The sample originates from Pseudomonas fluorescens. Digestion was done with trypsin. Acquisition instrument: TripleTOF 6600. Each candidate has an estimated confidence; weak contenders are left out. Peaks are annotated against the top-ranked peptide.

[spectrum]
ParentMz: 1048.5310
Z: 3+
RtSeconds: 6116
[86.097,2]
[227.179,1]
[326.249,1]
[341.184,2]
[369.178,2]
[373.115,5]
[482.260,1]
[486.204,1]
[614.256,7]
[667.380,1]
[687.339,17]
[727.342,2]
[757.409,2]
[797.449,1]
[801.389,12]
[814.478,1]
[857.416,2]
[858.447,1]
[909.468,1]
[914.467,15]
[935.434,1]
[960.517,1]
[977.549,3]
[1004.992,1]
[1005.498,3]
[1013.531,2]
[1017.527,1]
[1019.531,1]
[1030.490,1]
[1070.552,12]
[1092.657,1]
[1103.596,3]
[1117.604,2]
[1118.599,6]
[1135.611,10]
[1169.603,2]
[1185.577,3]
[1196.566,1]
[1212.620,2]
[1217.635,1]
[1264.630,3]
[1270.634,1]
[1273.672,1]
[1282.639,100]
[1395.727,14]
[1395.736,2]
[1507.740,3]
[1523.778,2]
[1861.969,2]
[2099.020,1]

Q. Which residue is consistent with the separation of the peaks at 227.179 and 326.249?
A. The separation is 99.070, consistent with valine (V) at residue mass 99.068.

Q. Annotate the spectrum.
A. 86.097 [Imm-L/I], 227.179 [b2], 326.249 [b3], 369.178 [int. PDGV], 373.115 [int. PC[+57.0215]D], 482.260 [int. PDGVI], 486.204 [int. PC[+57.0215]DI], 614.256 [int. PC[+57.0215]DIQ], 687.339 [y6], 727.342 [int. PC[+57.0215]DIQL], 797.449 [b7-NH3], 801.389 [y7], 814.478 [b7], 914.467 [y8], 960.517 [b8-NH3], 977.549 [b8], 1004.992 [y18++], 1005.498 [y18++ isotope], 1013.531 [y9], 1017.527 [b9-NH3], 1070.552 [y10], 1117.604 [b10-H2O], 1118.599 [b10-NH3], 1135.611 [b10], 1185.577 [y11], 1264.630 [y12-H2O], 1282.639 [y12], 1395.727 [y13], 1507.740 [b13], 1523.778 [y14], 1861.969 [b16]

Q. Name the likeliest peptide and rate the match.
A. LLVLNNFYGTPC[+57.0215]DIQLPDGVINPASEQR
Reliability: very high, 99%